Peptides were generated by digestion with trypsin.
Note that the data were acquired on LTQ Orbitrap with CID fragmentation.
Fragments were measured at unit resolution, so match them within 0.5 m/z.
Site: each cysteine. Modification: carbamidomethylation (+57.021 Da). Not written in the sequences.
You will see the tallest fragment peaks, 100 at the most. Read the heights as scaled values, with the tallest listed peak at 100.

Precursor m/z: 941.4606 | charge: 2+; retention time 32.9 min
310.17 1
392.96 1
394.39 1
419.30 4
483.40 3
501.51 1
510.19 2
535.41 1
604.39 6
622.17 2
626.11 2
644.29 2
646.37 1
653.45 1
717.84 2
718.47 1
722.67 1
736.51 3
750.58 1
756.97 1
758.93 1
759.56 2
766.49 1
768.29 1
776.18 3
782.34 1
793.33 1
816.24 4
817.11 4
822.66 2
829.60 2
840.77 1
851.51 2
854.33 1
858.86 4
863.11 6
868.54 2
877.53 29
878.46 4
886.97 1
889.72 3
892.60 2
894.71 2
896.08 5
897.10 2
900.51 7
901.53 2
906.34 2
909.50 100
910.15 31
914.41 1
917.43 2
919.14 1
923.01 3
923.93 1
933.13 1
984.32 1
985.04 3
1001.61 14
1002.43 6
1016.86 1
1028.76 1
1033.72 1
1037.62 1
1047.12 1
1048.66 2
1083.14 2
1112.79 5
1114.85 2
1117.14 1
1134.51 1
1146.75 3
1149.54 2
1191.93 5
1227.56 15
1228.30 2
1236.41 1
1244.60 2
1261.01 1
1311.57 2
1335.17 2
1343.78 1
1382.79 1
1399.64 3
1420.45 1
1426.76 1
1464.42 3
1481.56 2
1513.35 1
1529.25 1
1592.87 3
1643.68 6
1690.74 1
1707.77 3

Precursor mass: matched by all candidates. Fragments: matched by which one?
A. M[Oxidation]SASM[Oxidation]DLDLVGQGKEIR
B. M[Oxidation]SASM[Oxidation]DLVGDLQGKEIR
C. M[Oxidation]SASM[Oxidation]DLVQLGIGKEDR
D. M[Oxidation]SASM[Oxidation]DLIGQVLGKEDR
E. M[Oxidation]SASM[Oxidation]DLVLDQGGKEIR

Answer: D
Ion matches (b and y): 7 for A, 7 for B, 11 for C, 14 for D and 6 for E.

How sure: very high
Peak labels:
419.30 y_3
604.39 y_5
736.51 y_13-H2O^2
1001.61 y_9
1002.43 y_9 13C
1227.56 y_11
1592.87 b_15
1707.77 b_16